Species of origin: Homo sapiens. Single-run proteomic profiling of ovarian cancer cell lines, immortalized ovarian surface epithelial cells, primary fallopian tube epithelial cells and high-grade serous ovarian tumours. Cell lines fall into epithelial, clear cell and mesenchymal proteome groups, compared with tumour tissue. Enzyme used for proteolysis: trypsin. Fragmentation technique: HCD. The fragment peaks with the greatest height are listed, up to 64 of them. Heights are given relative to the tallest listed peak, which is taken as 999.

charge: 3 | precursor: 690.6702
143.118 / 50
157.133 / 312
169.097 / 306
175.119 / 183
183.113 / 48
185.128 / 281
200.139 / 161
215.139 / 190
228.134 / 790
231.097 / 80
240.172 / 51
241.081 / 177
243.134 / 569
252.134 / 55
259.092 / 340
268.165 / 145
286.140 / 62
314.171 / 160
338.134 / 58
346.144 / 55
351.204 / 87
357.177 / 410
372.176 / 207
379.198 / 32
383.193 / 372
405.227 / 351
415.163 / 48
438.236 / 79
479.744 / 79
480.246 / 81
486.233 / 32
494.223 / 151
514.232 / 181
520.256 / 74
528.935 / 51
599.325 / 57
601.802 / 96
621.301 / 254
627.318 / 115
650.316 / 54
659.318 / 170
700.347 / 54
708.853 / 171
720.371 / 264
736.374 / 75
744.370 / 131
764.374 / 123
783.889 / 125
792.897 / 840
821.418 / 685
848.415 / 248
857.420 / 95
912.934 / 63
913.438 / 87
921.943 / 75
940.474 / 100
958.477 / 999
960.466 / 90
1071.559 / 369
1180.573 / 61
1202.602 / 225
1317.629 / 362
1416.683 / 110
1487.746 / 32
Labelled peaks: 169.097 [internal PA], 175.119 [y1], 200.139 [a2], 215.139 [internal LE-CO], 228.134 [b2], 231.097 [internal EE-CO], 241.081 [internal EE-H2O], 243.134 [internal LE], 259.092 [internal EE], 268.165 [internal PAV], 286.140 [internal AVD], 346.144 [internal VDM], 357.177 [b3], 372.176 [internal LEE], 383.193 [internal PAVD], 405.227 [y3], 479.744 [y8^2], 480.246 [y8^2 iso1], 514.232 [internal PAVDM], 520.256 [y4], 601.802 [y10^2], 621.301 [y5], 627.318 [internal PAVDML], 650.316 [y11-H2O^2], 659.318 [y11^2], 708.853 [y12^2], 720.371 [y6], 744.370 [y13^2], 783.889 [y14-H2O^2], 792.897 [y14^2], 821.418 [y7], 848.415 [y15-H2O^2], 857.420 [y15^2], 912.934 [y16-H2O^2], 913.438 [y16-H2O^2 iso1], 921.943 [y16^2], 940.474 [y8-H2O], 958.477 [y8], 1071.559 [y9], 1202.602 [y10], 1317.629 [y11], 1487.746 [y13]
Possible identities:
  [Carbamyl]-ALEEPAVDMLHTVTDMVR [secure, 99%]
Mods: carbamylation on the N-terminus
Chemical formula: C87H144N24O30S2
Calculated mass: 2068.9922 Da
Mass error: -1.6 ppm
Cleavages seen: 15 of 17
Order not fixed by the main ion series: A1-L2, M16-V17